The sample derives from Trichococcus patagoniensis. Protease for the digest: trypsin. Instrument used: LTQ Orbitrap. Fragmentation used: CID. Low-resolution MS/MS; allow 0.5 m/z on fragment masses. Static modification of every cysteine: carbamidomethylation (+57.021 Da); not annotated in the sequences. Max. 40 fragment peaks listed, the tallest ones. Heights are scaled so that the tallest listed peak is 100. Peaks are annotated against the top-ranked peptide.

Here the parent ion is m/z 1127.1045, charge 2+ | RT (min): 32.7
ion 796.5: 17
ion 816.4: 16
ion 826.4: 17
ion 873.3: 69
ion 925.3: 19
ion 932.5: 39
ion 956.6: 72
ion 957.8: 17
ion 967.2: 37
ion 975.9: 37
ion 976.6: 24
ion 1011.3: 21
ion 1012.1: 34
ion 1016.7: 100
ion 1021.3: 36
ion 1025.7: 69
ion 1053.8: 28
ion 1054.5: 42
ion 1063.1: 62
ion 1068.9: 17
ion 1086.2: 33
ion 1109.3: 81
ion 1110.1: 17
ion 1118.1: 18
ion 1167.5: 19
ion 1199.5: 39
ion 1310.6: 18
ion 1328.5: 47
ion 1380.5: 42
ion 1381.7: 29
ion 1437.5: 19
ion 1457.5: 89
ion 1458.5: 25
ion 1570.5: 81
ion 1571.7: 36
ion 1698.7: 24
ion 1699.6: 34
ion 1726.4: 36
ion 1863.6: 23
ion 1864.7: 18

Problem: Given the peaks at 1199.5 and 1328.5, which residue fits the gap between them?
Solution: Delta = 129.0; match: glutamate (E) (residue mass 129.0).

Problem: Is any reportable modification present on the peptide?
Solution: Nope.

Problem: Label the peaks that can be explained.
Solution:
y9 873.3
y11 +NV 1086.2
y12 +L 1199.5
y13 +E 1328.5
y14 +E 1457.5
y15 +I 1570.5
y16 +K 1698.7
y19(2+) +GGV 956.6
y20(2+) +E 1021.3
b8 796.5
b9 +E 925.3
b10 +E 1054.5
b11 +L 1167.5
b13 +NV 1380.5
b14 +G 1437.5
b18(2+) 932.5
b19(2+) +S 975.9
b21(2+) +VG 1053.8
y13-H2O 1310.6
precursor-H2O(2+) 1118.1
b13 13C 1381.7
y14 13C 1458.5

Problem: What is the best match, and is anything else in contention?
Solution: {"VIEGGVKIEELNVGSMAHSVGK": "99%"}

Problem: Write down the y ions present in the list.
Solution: y9, y11, y12, y13, y14, y15, y16, y19 and y20.